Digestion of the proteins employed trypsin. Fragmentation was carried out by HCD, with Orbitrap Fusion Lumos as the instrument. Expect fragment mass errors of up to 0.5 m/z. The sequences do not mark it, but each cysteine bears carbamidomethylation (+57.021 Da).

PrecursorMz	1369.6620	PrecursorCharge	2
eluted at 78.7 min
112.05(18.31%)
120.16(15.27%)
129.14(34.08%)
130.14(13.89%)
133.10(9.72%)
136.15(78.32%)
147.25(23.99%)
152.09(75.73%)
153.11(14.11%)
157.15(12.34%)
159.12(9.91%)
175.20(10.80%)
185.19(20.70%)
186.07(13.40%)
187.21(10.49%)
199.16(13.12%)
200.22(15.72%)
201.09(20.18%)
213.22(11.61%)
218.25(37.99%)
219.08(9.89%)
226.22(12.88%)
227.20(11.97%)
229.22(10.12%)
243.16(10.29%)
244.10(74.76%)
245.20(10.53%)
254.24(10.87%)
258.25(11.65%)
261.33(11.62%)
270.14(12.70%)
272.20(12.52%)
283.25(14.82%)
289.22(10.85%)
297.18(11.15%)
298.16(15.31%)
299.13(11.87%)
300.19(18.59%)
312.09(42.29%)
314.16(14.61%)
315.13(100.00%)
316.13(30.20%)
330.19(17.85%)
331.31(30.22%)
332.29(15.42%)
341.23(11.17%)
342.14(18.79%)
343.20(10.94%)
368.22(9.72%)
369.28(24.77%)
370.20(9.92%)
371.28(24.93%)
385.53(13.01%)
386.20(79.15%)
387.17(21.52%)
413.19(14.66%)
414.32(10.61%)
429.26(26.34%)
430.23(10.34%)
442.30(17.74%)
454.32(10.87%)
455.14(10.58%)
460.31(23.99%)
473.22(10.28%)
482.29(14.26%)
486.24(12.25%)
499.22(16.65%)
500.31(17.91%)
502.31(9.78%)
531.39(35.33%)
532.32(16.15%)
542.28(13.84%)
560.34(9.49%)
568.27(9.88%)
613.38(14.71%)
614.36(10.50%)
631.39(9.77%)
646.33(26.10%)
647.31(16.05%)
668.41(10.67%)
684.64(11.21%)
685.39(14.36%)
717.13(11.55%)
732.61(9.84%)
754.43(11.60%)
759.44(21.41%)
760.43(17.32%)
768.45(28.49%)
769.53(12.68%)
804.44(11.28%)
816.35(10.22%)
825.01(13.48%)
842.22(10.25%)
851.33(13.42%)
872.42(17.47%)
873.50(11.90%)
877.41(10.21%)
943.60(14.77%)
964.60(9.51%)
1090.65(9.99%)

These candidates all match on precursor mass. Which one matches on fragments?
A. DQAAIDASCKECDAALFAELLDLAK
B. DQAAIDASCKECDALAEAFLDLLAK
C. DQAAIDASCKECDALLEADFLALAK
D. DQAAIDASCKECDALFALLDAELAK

D, which is DQAAIDASCKECDALFALLDAELAK.

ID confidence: 99%
What each peak is: 315.13 [b3]; 386.20 [b4]; 244.10 [b2]; 218.25 [y2]; 531.39 [y5]; 129.14 [y1-H2O]; 331.31 [y3]; 646.33 [y6]; 147.25 [y1]; 460.31 [y4]; 387.17 [b4 M+1]; 759.44 [y7]; 442.30 [y4-H2O]; 872.42 [y8]; 499.22 [b5]; 532.32 [y5 M+1]; 200.22 [y2-H2O]; 298.16 [b3-NH3]; 120.16 [imm F]; 943.60 [y9]; 685.39 [b7]; 482.29 [b5-NH3]; 873.50 [y8 M+1]; 754.43 [b8-H2O]; 297.18 [b3-H2O]; 668.41 [b7-NH3]; 1090.65 [y10]; 368.22 [b4-H2O]